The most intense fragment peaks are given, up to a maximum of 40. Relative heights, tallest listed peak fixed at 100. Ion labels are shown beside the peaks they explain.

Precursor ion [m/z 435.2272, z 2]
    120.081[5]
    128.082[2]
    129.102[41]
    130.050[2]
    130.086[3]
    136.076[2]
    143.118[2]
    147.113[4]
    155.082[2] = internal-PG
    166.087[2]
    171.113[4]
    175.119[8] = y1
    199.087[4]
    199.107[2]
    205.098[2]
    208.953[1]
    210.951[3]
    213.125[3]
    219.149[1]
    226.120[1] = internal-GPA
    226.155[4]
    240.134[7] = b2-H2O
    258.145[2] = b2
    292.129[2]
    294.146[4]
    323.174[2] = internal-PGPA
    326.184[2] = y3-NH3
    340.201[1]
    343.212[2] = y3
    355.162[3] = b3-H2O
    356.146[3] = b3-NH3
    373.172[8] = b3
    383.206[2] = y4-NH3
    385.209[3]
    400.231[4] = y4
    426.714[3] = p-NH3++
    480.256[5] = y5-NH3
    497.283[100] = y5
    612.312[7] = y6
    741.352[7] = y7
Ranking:
- KEDPGPAR [99%]
Molecular formula: C36H60N12O13 | Error: -0.5 ppm | Source protein: Ribonuclease mitogillin (mitF, P67875) | Location: 140-147 | Termini: one end was not made by the enzyme

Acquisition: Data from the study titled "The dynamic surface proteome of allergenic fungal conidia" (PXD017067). Sample details: strain: CEA10; material: resting conidia. Peptides were generated by digestion with trypsin. Mass spectrometer: Q Exactive.